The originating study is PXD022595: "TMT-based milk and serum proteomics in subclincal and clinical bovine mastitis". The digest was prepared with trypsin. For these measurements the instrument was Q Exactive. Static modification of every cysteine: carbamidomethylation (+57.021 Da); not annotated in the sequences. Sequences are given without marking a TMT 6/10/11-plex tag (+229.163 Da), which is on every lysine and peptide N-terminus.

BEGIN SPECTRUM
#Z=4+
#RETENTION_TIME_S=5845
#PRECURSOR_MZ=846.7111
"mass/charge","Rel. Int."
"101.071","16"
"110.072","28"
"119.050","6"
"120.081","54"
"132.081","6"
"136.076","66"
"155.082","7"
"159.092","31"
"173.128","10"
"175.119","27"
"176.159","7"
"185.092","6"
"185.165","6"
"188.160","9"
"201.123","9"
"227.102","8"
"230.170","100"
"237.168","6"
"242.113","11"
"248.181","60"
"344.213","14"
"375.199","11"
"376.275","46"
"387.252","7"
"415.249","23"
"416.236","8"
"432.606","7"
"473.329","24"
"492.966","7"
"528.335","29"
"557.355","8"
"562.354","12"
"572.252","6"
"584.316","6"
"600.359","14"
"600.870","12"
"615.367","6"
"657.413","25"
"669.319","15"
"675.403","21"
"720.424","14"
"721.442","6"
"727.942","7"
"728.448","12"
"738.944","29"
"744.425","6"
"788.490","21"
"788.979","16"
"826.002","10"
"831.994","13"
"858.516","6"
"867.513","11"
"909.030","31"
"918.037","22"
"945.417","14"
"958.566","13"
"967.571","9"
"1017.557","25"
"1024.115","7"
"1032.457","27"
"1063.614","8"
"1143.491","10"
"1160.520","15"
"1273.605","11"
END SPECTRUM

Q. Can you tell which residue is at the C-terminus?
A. Residue: arginine (R).

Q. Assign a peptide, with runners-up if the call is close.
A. ADALVGKSIYVSATVILQSGSDM(ox)VEAER
P(correct): 0.99
Other possibilities: n/a

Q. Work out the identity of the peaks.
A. imm(Q) 101.071, imm(Y) 136.076, y1 175.119, tag ion 230.170, y3 375.199, b2 416.236, b7++ 557.355, b4 600.359, b8++ 600.870, b9++ 657.413, internal KSIY 721.442, b10++ 738.944, b12++ 831.994, b13-H2O++ 858.516, b13++ 867.513, b14-H2O++ 909.030, b14++ 918.037, b15-H2O++ 958.566, b15++ 967.571, b16++ 1024.115, y10-CH4SO 1032.457, y11-CH4SO 1160.520, y12-CH4SO 1273.605

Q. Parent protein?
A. Complement C3 (C3, Q2UVX4), residues 315 to 342.

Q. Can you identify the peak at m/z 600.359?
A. m/z 600.359 is labelled b4, which refers to the first 4 residues (ADAL), charge 1+.